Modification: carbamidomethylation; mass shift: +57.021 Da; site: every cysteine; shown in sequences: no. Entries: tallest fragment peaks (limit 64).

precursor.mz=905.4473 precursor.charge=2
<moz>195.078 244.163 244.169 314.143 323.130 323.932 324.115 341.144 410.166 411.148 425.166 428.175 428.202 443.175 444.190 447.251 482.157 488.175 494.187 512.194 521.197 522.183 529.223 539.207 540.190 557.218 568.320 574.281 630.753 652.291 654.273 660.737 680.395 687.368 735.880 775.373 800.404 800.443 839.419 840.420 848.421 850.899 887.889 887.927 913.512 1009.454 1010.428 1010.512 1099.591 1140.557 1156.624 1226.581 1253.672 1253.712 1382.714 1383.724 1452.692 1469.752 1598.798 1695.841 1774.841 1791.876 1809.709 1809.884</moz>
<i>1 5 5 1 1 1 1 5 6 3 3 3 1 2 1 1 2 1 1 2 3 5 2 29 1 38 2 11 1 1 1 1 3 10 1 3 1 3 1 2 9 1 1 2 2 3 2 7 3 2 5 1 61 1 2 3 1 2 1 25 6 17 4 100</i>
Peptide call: NPESEPGGELLLGGTDPK
Probability correct: 0.99
Elemental formula: C77H124N20O30; Monoisotopic mass: 1808.8792 Da; Precursor error: +0.5 ppm; Matched intensity: 78%; Bond coverage: 11 of 17; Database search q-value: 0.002; Protein: Cathepsin D (ctsd, B5DFV6); Location: 224-241
Identified fragments: 244.163 y2 | 574.281 y6 | 687.368 y7 | 800.443 y8 | 1099.591 y11 | 1156.624 y12 | 1253.672 y13 | 1382.714 y14 | 1469.752 y15 | 1598.798 y16 | 1695.841 y17 | 848.421 y17²⁺ | 341.144 b3 | 428.175 b4 | 557.218 b5 | 654.273 b6 | 1010.428 b10 | 839.419 y17-H2O²⁺ | 195.078 b2-NH3 | 323.130 b3-H2O | 324.115 b3-NH3 | 410.166 b4-H2O | 411.148 b4-NH3 | 539.207 b5-H2O | 540.190 b5-NH3 | 529.223 a5 | 1809.884 p | 443.175 int(PESE) | 1383.724 y14 isotope

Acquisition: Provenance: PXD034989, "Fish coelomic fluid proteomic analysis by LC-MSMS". Protease used: trypsin. Instrument = timsTOF Pro.